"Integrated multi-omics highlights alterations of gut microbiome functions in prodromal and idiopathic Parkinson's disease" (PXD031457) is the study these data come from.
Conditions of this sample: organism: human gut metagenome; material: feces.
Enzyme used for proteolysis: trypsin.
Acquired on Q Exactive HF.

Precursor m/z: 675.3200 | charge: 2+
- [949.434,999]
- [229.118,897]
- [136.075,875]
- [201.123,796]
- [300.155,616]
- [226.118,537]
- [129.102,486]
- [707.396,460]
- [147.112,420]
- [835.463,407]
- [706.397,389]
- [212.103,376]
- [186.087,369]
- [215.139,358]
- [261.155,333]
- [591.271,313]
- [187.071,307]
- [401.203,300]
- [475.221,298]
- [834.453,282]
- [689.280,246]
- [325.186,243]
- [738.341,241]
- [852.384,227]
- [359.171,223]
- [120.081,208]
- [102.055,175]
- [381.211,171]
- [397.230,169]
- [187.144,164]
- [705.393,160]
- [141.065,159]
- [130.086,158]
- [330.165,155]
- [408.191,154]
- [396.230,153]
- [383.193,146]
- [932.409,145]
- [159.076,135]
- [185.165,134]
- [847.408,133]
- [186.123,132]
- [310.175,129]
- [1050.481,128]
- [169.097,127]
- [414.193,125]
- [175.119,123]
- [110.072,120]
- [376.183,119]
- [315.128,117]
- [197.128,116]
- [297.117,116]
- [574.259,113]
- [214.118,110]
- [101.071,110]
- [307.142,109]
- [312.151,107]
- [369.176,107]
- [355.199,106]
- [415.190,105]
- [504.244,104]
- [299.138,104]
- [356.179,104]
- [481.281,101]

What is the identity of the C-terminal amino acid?
K, that is, lysine.

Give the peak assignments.
101.071,Imm-Q
120.081,Imm-F
129.102,y1-H2O
130.086,y1-NH3
147.112,y1
159.076,a2
187.071,b2
261.155,y2
300.155,b3
330.165,int. DLT
359.171,int. PNF
376.183,y3
383.193,b4-H2O
401.203,b4
475.221,y8 2+
504.244,y4
574.259,int. PNFSQ
591.271,y5
738.341,y6
852.384,y7
932.409,y8-NH3
949.434,y8
1050.481,y9

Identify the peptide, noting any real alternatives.
ADLTPNFSQDNK (secure)

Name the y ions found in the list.
y1, y2, y3, y4, y5, y6, y7, y8 and y9.

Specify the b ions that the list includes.
b2, b3 and b4.

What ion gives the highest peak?
m/z 949.434 is y8: the last 8 residues (PNFSQDNK), charge 1+.

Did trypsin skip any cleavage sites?
None present.